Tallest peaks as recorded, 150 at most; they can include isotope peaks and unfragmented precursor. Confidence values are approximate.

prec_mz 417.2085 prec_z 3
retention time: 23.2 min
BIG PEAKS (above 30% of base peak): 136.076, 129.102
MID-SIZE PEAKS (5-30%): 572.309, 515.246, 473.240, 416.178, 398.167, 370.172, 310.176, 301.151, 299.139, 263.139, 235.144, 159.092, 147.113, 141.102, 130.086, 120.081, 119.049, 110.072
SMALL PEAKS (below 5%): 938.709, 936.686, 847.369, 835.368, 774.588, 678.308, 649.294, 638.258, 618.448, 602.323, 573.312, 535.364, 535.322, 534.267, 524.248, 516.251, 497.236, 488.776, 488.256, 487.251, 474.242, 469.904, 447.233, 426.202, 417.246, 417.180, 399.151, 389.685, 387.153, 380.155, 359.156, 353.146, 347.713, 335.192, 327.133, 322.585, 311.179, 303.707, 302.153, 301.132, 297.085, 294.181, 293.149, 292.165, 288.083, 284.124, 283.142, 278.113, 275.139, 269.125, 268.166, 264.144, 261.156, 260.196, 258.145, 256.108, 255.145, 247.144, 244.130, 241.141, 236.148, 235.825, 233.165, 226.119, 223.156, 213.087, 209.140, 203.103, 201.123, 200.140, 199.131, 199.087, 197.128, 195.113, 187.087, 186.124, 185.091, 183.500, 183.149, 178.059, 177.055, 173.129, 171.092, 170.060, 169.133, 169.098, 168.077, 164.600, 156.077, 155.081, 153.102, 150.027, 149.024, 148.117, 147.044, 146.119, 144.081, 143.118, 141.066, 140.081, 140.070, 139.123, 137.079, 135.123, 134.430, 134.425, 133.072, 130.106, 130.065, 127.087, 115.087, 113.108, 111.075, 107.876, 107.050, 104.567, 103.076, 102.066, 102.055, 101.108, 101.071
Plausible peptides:
1. KGDDVYVYYK (prob. 99%)
Mods: none
Mass error: +0.8 ppm
Share of listed intensity explained: 63%
Bond coverage: 7 of 9
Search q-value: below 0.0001
Measured neutral mass: 1248.604 Da
Residues the ladder does not order: K1-G2, D4-V5
Annotated peaks: 101.108 = a1, 129.102 = y1-H2O, 130.086 = y1-NH3, 130.106 = y1-H2O 13C, 136.076 = imm Y, 137.079 = imm Y 13C, 147.113 = y1, 148.117 = y1 13C, 169.098 = b2-NH3, 186.124 = b2, 235.144 = int. VY-CO, 236.148 = int. VY-CO 13C, 263.139 = int. VY, 264.144 = int. VY 13C, 283.142 = b3-H2O, 284.124 = b3-NH3, 288.083 = int. GDD, 292.165 = y2-H2O, 293.149 = y2-NH3, 299.139 = int. YY-CO, 301.151 = b3, 302.153 = b3 13C, 310.176 = y2, 311.179 = y2 13C, 327.133 = int. YY, 387.153 = int. GDDV, 398.167 = b4-H2O, 399.151 = b4-NH3, 426.202 = int. YVY, 473.240 = y3, 474.242 = y3 13C, 487.251 = a5, 488.256 = a5 13C, 497.236 = b5-H2O, 515.246 = b5, 516.251 = b5 13C, 572.309 = y4, 573.312 = y4 13C, 678.308 = b6

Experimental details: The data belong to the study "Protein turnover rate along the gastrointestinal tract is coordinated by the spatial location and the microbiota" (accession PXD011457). Organism of origin: Mus musculus. The sample: fraction: SAX fraction pH 3. Proteolytic enzyme: trypsin. Fragmented by HCD.